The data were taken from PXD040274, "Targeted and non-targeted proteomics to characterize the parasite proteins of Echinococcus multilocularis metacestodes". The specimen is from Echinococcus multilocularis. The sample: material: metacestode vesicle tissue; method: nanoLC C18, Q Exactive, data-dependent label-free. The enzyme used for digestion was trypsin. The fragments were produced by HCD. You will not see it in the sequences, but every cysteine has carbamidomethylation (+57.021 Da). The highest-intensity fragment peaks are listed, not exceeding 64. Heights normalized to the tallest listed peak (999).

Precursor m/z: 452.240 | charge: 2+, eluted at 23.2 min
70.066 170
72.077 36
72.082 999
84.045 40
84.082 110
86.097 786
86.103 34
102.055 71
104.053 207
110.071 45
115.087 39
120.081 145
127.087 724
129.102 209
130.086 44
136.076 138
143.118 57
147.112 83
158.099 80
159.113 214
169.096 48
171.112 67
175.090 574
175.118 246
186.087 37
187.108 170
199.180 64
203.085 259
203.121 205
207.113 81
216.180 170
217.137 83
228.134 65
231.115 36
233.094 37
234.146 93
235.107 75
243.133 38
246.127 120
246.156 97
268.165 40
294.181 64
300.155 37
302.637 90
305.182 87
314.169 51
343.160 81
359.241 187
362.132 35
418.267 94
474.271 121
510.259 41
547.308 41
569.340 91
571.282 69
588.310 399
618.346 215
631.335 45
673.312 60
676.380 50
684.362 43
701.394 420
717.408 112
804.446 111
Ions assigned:
* 86.10 = imm(L/I)
* 104.05 = imm(M)
* 175.09 = a2
* 175.12 = y1
* 203.09 = b2
* 246.16 = y2
* 300.16 = int(DIA)
* 343.16 = int(LND)
* 359.24 = y3
* 474.27 = y4
* 571.28 = y5-NH3
* 588.31 = y5
* 684.36 = y6-NH3
* 701.39 = y6
Interpretation: AMLNDIAR [near certain, 99%]
Modifications: none | Formula: C37H66N12O12S | Explained intensity: 38% | Backbone bonds with an ion: 6 of 7 | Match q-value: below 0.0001
Another precursor seems to contribute: VSVAELASK, 2+, precursor 452.26. Ions: y1 147.11, b2 187.11, y2 234.15, y3 305.18, y4 418.27, y5 547.31, y6 618.35, y8 804.45